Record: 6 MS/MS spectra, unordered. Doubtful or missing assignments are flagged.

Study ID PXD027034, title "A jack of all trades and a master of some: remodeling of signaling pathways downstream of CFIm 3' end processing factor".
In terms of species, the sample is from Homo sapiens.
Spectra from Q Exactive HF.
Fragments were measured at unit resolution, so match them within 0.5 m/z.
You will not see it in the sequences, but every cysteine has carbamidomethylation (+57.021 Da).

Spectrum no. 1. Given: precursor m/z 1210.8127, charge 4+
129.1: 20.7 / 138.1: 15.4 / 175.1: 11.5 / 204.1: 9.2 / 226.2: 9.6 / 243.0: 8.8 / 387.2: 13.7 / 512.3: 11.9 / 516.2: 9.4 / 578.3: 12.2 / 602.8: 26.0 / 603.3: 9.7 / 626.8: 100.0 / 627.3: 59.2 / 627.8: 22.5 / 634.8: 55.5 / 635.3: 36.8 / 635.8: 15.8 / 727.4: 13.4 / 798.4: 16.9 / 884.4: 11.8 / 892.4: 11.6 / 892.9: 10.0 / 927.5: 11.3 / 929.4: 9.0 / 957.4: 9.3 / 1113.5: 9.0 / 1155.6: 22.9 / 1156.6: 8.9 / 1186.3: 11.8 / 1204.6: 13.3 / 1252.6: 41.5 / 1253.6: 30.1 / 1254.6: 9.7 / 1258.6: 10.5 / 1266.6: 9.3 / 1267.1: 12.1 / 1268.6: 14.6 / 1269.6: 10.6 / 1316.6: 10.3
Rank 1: unknown

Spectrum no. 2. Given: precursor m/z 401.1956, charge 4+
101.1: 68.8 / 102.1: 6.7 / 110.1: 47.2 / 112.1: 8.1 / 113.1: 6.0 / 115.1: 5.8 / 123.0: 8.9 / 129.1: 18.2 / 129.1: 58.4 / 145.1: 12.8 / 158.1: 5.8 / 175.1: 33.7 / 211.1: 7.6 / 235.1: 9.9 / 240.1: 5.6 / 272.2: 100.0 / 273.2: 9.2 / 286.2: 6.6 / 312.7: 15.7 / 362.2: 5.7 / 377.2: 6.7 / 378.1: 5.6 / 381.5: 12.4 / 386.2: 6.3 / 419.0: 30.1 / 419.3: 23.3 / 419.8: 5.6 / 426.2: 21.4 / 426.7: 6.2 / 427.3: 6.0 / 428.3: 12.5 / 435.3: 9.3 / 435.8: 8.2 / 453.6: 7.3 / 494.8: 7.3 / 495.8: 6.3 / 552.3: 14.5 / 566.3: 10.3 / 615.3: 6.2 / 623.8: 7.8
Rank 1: no peptide assigned

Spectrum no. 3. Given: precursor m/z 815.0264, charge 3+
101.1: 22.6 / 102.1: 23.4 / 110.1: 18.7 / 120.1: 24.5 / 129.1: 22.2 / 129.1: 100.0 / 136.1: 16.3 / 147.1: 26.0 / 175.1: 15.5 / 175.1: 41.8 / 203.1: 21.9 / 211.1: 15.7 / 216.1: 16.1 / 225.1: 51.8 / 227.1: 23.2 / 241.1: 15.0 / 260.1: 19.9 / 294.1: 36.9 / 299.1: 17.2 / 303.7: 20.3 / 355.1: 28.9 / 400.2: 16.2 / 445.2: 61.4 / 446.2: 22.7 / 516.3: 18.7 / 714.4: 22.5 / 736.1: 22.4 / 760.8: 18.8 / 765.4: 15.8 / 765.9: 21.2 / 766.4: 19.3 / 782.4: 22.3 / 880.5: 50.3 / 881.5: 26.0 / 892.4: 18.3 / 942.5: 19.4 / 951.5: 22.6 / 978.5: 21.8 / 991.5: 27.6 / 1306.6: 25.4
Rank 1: no confident match

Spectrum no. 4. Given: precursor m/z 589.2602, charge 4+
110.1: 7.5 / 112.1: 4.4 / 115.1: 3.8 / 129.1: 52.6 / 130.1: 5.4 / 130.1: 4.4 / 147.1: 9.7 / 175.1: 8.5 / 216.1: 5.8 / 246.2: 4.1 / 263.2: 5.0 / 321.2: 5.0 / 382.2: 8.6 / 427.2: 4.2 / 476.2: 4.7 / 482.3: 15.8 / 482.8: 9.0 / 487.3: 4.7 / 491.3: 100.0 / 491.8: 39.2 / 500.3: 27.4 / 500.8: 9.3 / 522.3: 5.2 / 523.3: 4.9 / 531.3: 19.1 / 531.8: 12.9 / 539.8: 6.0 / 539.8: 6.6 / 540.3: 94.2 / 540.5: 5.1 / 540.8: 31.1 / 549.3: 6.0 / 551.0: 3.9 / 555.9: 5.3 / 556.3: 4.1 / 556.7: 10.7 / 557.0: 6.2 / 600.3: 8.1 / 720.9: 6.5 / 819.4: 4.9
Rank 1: unidentified

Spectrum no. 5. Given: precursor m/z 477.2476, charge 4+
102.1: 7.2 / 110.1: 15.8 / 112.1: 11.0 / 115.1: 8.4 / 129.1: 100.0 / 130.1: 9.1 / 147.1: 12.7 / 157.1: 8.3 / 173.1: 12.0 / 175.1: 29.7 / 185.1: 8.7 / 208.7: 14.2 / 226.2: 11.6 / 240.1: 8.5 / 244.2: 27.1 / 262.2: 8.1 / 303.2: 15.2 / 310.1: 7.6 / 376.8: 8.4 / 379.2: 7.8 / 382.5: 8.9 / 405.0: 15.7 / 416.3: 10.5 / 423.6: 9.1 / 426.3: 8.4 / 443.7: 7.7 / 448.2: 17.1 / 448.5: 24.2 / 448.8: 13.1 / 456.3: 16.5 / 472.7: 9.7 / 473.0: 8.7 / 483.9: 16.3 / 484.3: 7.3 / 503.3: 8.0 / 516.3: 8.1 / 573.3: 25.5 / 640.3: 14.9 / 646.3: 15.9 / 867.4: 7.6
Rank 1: unknown

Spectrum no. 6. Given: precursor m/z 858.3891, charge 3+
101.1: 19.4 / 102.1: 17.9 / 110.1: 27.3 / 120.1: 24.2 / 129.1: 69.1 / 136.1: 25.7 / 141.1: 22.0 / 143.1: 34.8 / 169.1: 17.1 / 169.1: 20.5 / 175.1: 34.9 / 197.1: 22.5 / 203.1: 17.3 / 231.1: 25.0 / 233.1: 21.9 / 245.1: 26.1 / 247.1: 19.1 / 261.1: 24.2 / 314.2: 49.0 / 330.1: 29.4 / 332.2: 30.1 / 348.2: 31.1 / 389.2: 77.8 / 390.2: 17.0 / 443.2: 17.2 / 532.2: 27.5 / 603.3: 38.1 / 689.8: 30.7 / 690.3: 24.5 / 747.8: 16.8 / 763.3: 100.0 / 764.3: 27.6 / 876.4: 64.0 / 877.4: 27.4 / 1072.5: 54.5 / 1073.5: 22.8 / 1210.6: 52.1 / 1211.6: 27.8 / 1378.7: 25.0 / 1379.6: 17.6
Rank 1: no reliable match